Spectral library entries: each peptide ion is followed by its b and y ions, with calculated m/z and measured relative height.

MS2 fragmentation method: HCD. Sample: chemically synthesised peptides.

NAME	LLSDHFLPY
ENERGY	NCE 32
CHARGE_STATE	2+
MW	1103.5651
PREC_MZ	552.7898
| 182.081 | 5.0 | y1;
| 227.175 | 6.0 | b2;
| 279.134 | 100.0 | y2;
| 392.218 | 2.0 | y3;
| 566.293 | 10.0 | b5;
| 713.362 | 51.0 | b6;
| 826.446 | 36.0 | b7;
| 878.404 | 4.0 | y7;
| 991.488 | 2.0 | y8

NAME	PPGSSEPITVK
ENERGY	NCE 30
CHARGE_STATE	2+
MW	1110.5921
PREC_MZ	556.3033
| 147.113 | 32.0 | y1;
| 195.113 | 4.0 | b2;
| 246.181 | 10.0 | y2;
| 339.166 | 3.0 | b4;
| 347.229 | 13.0 | y3;
| 507.777 | 100.0 | y10++;
| 555.241 | 16.0 | b6;
| 557.366 | 10.0 | y5;
| 765.378 | 15.0 | b8;
| 773.440 | 5.0 | y7;
| 860.472 | 7.0 | y8;
| 866.425 | 17.0 | b9;
| 917.494 | 23.0 | y9;
| 965.494 | 11.0 | b10;
| 1014.547 | 32.0 | y10

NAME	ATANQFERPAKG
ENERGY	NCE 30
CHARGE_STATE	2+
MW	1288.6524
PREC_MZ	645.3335
| 173.092 | 62.0 | b2;
| 204.134 | 55.0 | y2;
| 358.172 | 18.0 | b4;
| 372.224 | 50.0 | y4;
| 486.231 | 22.0 | b5;
| 523.773 | 49.0 | y9++;
| 528.325 | 40.0 | y5;
| 559.291 | 99.0 | y10++;
| 609.815 | 45.0 | y11++;
| 657.368 | 64.0 | y6;
| 804.436 | 100.0 | y7;
| 918.443 | 61.0 | b8;
| 932.495 | 51.0 | y8;
| 1046.538 | 41.0 | y9;
| 1086.533 | 34.0 | b10;
| 1117.575 | 35.0 | y10

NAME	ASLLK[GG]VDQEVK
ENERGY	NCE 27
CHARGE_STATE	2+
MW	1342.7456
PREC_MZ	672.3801
| 147.113 | 23.0 | y1;
| 159.076 | 6.0 | b2;
| 246.181 | 19.0 | y2;
| 272.160 | 28.0 | b3;
| 375.224 | 7.0 | y3;
| 385.245 | 17.0 | b4;
| 480.261 | 19.0 | y7++;
| 485.272 | 3.0 | b8++;
| 503.282 | 21.0 | y4;
| 536.803 | 69.0 | y8++;
| 549.793 | 1.0 | b9++;
| 593.346 | 56.0 | y9++;
| 618.309 | 54.0 | y5;
| 627.382 | 30.0 | b5;
| 636.862 | 18.0 | y10++;
| 717.378 | 97.0 | y6;
| 726.451 | 15.0 | b6;
| 841.478 | 7.0 | b7;
| 959.516 | 100.0 | y7;
| 969.536 | 4.0 | b8;
| 1072.600 | 39.0 | y8;
| 1098.579 | 8.0 | b9;
| 1185.684 | 6.0 | y9;
| 1197.647 | 10.0 | b10

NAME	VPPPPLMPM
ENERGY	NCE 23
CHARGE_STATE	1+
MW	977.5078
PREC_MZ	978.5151
| 197.128 | 1.0 | b2;
| 294.181 | 2.0 | b3;
| 391.234 | 2.0 | b4;
| 601.371 | 3.0 | b6;
| 685.341 | 7.0 | y6;
| 732.411 | 49.0 | b7;
| 782.394 | 100.0 | y7;
| 829.464 | 2.0 | b8;
| 879.447 | 37.0 | y8

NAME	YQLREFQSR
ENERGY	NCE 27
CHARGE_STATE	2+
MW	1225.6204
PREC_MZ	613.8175
| 175.119 | 79.2 | y1;
| 262.151 | 19.8 | y2;
| 292.129 | 100.0 | b2;
| 390.210 | 14.6 | y3;
| 405.213 | 14.6 | b3;
| 411.714 | 7.3 | y6++;
| 468.257 | 21.9 | y7++;
| 483.246 | 7.3 | b7++;
| 526.762 | 8.3 | b8++;
| 532.286 | 8.3 | y8++;
| 537.278 | 69.8 | y4;
| 561.314 | 21.9 | b4;
| 666.321 | 45.8 | y5;
| 690.357 | 40.6 | b5;
| 837.425 | 14.6 | b6;
| 965.484 | 45.8 | b7;
| 1052.516 | 50.0 | b8

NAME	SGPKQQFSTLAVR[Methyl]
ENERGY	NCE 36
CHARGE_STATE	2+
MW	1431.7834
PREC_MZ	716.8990
| 145.061 | 1.0 | b2;
| 189.135 | 33.0 | y1;
| 242.114 | 9.0 | b3;
| 288.203 | 4.0 | y2;
| 359.240 | 11.0 | y3;
| 370.208 | 11.0 | b4;
| 472.324 | 5.0 | y4;
| 481.241 | 10.0 | b9++;
| 498.267 | 26.0 | b5;
| 573.372 | 10.0 | y5;
| 596.346 | 13.0 | y10++;
| 626.326 | 7.0 | b6;
| 644.872 | 29.0 | y11++;
| 660.404 | 39.0 | y6;
| 673.383 | 9.0 | y12++;
| 773.394 | 2.0 | b7;
| 807.472 | 70.0 | y7;
| 935.531 | 99.0 | y8;
| 1063.589 | 100.0 | y9;
| 1145.595 | 2.0 | b11;
| 1191.684 | 19.0 | y10

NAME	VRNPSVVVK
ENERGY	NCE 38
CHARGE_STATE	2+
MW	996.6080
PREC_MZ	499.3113
| 147.113 | 45.0 | y1;
| 246.181 | 25.0 | y2;
| 256.177 | 5.0 | b2;
| 277.656 | 7.0 | b5++;
| 327.190 | 3.0 | b6++;
| 345.250 | 4.0 | y3;
| 370.220 | 11.0 | b3;
| 554.305 | 26.0 | b5;
| 628.403 | 2.0 | y6;
| 653.373 | 100.0 | b6;
| 742.446 | 1.0 | y7;
| 752.441 | 71.0 | b7;
| 851.510 | 10.0 | b8

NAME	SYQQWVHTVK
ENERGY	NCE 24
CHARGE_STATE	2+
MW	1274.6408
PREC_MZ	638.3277
| 147.113 | 41.0 | y1;
| 246.181 | 18.0 | y2;
| 251.103 | 50.0 | b2;
| 347.229 | 54.0 | y3;
| 379.161 | 38.0 | b3;
| 449.251 | 3.0 | y7++;
| 484.288 | 81.0 | y4;
| 507.220 | 31.0 | b4;
| 513.280 | 100.0 | y8++;
| 515.741 | 5.0 | b8++;
| 583.356 | 58.0 | y5;
| 594.812 | 32.0 | y9++;
| 693.299 | 24.0 | b5;
| 769.436 | 83.0 | y6;
| 792.367 | 20.0 | b6;
| 897.494 | 85.0 | y7;
| 929.426 | 25.0 | b7;
| 1025.553 | 53.0 | y8;
| 1030.474 | 13.0 | b8;
| 1129.542 | 18.0 | b9